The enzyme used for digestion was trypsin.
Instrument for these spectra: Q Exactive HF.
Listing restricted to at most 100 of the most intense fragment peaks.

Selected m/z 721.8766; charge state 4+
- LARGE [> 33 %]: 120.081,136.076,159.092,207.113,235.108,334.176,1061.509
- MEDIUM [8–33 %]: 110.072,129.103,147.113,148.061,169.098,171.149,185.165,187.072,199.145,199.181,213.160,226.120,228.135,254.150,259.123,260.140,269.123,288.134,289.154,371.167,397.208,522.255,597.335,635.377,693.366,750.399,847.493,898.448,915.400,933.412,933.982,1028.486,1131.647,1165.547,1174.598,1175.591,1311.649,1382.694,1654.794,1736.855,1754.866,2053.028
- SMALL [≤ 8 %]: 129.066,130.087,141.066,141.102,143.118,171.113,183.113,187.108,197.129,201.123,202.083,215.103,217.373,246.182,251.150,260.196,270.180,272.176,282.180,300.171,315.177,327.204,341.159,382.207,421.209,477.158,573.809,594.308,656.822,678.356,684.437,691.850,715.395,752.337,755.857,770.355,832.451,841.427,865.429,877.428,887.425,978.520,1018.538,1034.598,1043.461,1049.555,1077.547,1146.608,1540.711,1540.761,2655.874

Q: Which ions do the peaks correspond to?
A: y1 (147.113), y4 (522.255), y5 (678.356), y6 (841.427), y6(2+) (421.209), y7 (898.448), y8 (1061.509), y9 (1174.598), y10 (1311.649), y11 (1382.694), y11(2+) (691.850), y13 (1540.761), y14 (1654.794), y15(2+) (877.428), y16(2+) (933.982), y17 (2053.028), y18(2+) (1077.547), b2 (235.108), b3 (334.176), b8 (832.451), b9 (1018.538), y1-18 (129.103), y1-17 (130.087), y15-17 (1736.855), a2 (207.113), int. AV-28 (143.118), int. AV (171.113), int. VV-28 (171.149), int. VL-28 (185.165), int. VV (199.145), int. NS (202.083), int. VL (213.160), int. LN (228.135), int. HL (251.150), int. TW-28 (260.140), int. AVV (270.180), int. WL-28 (272.176), int. TW (288.134), int. WL (300.171), int. VLN (327.204), immonium H (110.072), immonium Y (136.076), immonium W (159.092)

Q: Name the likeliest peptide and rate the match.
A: YAVVLNATWLVNSAAHLYGYRPYDK (near certain)

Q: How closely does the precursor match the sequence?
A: Compared with the calculated m/z (721.8750), the error amounts to +2.2 ppm.

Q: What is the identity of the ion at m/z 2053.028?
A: Assignment for m/z 2053.028: y17, i.e. the last 17 residues (WLVNSAAHLYGYRPYDK), charge 1+.

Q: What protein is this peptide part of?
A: Stearoyl-CoA desaturase 2 (Scd2, P13011), residues 253 to 277 (shared; other genes: 1).

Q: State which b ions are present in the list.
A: b2, b3, b8 and b9.